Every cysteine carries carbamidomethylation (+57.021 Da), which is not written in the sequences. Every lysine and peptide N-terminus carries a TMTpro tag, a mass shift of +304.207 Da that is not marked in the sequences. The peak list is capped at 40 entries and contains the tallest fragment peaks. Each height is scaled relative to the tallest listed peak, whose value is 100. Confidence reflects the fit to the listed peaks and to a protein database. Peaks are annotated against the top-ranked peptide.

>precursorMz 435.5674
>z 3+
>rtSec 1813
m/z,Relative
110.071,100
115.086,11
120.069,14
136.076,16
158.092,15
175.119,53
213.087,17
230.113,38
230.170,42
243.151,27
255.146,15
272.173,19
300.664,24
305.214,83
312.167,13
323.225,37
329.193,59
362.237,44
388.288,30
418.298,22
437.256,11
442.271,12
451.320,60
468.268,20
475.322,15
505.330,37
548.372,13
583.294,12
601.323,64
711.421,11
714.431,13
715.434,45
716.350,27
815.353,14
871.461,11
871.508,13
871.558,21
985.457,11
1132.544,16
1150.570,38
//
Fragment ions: 175.119: y1 +R, 272.173: y2 +P, 329.193: y3 +G, 243.151: y4++ +R, 300.664: y5++ +D, 362.237: b1 +G, 475.322: b2 +L, 158.092: y1-NH3, 255.146: y2-NH3, 312.167: y3-NH3, 468.268: y4-NH3, 583.294: y5-NH3, 305.214: tag ion
Best candidate: GLDDDRGPR
Estimated confidence: 0.99
Other possibilities: none
Modifications: only the fixed ones; Formula: C47[13C]7H90N16[15N]2O19; Mass error: -0.1 ppm; Share of listed intensity explained: 35%; Bonds covered: 7 of 8; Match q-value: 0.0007; Source protein: Eukaryotic translation initiation factor 3 subunit A (Eif3a, P23116); Position in protein: 961-969; Taxon: Mus musculus; Precursor neutral mass: 1303.680 Da; Stretches of unproven order: none

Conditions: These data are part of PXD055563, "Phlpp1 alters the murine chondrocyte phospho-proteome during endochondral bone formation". Sampled organism(s): Mus musculus. The sample: material: chondrocytes; extract: total protein (unenriched); fraction: 01. Peptides were generated by digestion with trypsin. Instrument = Orbitrap Fusion Lumos.